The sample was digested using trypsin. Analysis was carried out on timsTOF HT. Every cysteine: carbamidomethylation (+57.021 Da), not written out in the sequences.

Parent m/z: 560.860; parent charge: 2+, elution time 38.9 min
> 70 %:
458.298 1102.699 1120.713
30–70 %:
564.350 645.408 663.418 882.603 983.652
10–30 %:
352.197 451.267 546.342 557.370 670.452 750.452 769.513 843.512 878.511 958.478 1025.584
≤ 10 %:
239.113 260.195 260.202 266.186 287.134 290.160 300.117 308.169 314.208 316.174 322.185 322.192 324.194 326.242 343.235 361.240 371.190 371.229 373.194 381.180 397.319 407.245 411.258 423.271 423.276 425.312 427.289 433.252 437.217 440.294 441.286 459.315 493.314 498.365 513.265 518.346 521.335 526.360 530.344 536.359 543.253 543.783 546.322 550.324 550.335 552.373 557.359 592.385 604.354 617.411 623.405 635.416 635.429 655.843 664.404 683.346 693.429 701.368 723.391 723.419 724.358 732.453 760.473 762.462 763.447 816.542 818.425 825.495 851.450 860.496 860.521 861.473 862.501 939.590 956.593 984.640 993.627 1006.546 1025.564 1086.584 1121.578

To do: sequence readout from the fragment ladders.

A neutral mass of 1119.705 Da follows from the precursor at m/z 560.860 with charge 2+.

y fragments, read from the C-terminus, starting with one water and one proton (19.018):
y2 260.195: +241.177 = possibly K + L/I (order not shown)
y3 361.240: +101.045 = T
y4 458.298: +97.058 = P
y5 557.370: +99.072 = V
y6 670.452: +113.082 = L/I
y7 769.513: +99.061 = V
y8 882.603: +113.090 = L/I
y9 983.652: +101.049 = T
Remaining mass between the last y ion and MH+: 137.06 = H

b ladder (N-terminus first), start = proton (1.007):
b2 239.113: +238.106 = possibly H + T (order not shown)
b3 352.197: +113.084 = L/I
b4 451.267: +99.070 = V
b5 564.350: +113.083 = L/I
b6 663.418: +99.068 = V
b7 760.473: +97.055 = P
What remains between the final b ion and the whole peptide (MH+, less water)? 342.23 = a gap (residues unknown)

Sequence with mass gaps: HTLVLVPT<gap 241.177>. Read L as L or I.

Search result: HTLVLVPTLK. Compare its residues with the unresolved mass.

241.177 Da is LK, whose residues add up to 241.179.
The whole peptide comes to 1119.702 Da, against 1119.705 measured.

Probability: 0.99
Annotated peaks:
260.20: y2
361.24: y3
458.30: y4
557.37: y5
670.45: y6
769.51: y7
882.60: y8
983.65: y9
239.11: b2
352.20: b3
451.27: b4
564.35: b5
663.42: b6
760.47: b7
343.24: y3-H2O
440.29: y4-H2O
433.25: b4-H2O
546.34: b5-H2O
645.41: b6-H2O
843.51: b8-H2O
956.59: b9-H2O
423.27: a4
536.36: a5
635.43: a6
1120.71: precursor
314.21: int. TLV
326.24: int. LVL
411.26: int. LVPT
425.31: int. LVLV
427.29: int. TLVL